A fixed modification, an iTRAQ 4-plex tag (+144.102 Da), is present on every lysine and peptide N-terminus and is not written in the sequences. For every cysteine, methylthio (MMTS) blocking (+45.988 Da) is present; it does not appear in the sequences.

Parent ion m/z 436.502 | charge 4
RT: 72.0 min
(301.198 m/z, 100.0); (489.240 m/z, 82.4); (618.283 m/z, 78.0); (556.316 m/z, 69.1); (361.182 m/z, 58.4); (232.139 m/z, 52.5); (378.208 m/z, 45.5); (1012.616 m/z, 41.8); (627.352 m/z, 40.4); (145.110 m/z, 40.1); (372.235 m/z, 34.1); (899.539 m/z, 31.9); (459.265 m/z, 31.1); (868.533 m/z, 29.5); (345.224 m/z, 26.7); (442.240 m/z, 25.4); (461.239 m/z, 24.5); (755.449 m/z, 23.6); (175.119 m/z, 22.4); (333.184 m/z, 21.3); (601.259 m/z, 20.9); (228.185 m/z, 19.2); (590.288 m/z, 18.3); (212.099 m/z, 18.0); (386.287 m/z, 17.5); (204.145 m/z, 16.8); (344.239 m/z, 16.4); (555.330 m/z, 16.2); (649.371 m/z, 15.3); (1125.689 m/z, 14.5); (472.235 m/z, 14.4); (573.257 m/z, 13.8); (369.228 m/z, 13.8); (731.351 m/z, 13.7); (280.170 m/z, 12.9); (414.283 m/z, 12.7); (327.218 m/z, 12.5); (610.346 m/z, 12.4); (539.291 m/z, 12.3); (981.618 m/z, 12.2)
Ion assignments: cleaved tag 145.110, y(1) 175.119, a(1) 204.145, b(1) 232.139, a(2) 333.184, internal-KA 344.239, y(3) 345.224, b(2) 361.182, internal-LK 386.287, y(4)-NH3 442.240, y(4) 459.265, a(3) 461.239, b(3) 489.240, y(5)-NH3 539.291, internal-KAPN 555.330, y(5) 556.316, a(4) 590.288, b(4)-NH3 601.259, b(4) 618.283, y(6) 627.352, y(7) 899.539
Best candidate: SEQELLKAPNLGR
Probability correct: 99%
Mods: only the fixed ones; Elemental formula: C70[13C]6H131N21[15N]2O23; Calculated mass: 1741.9930 Da; Bond coverage: 10 of 12; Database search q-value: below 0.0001

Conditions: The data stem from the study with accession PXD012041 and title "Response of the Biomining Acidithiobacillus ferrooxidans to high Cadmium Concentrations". The sample material stems from Acidithiobacillus ferrooxidans ATCC 53993. Sample conditions: strain: ATCC 53993; material: cells; itraq mix: control (114), adapted to 100 mM CdSO4 (115), 60 min shock in 75 mM CdSO4 (116). Proteins were proteolysed with trypsin. The experiment used TripleTOF 5600 as its mass spectrometer.